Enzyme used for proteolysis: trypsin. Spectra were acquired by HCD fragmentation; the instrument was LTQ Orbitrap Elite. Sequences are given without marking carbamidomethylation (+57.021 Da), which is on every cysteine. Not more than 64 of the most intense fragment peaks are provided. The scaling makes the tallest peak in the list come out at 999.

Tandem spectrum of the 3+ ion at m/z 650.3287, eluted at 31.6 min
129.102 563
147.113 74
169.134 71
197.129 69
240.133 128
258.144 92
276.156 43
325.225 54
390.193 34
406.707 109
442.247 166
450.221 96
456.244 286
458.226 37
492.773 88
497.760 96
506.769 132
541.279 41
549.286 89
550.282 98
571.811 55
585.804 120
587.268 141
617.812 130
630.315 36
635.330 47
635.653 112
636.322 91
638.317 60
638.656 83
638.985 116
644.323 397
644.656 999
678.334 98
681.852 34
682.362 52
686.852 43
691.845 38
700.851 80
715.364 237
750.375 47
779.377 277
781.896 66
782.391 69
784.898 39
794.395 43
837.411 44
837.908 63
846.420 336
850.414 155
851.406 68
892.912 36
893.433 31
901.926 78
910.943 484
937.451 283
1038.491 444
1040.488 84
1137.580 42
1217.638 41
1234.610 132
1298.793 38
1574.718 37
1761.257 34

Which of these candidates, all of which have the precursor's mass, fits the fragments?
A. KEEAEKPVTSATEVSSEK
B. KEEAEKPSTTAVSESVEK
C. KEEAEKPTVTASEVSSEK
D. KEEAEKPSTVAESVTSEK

Option A.

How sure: near certain, 99%
Matched peaks: 644.66 = precursor-NH3+++, 129.10 = y(1)-H2O+, 910.94 = y(17)++, 1038.49 = y(10)+, 644.32 = precursor-H2O+++, 846.42 = y(16)++, 456.24 = b(8)++, 937.45 = y(9)+, 779.38 = y(7)+, 715.36 = b(6)+, 850.41 = y(8)+, 587.27 = b(5)+, 506.77 = b(9)++, 1234.61 = y(12)+, 617.81 = y(12)++, 240.13 = b(2)-H2O+, 585.80 = b(11)++, 406.71 = b(7)++, 678.33 = y(6)+, 550.28 = b(10)++, 497.76 = b(9)-H2O++, 450.22 = y(4)+, 258.14 = b(2)+, 636.32 = b(12)++, 549.29 = y(5)+, 700.85 = b(13)++, 901.93 = b(17)++, 147.11 = y(1)+, 169.13 = int. PV-CO, 782.39 = y(15)++ iso1, 197.13 = int. PV, 781.90 = y(15)++, 837.91 = y(16)-NH3++, 325.23 = int. KPV, 750.38 = b(14)++, 837.41 = b(16)++, 276.16 = y(2)+, 794.40 = b(7)-H2O+, 1137.58 = y(11)+, 541.28 = b(10)-H2O++, 784.90 = b(15)-H2O++, 691.85 = b(13)-H2O++, 458.23 = b(4)+, 681.85 = y(13)++, 390.19 = y(7)++, 893.43 = b(17)-NH3++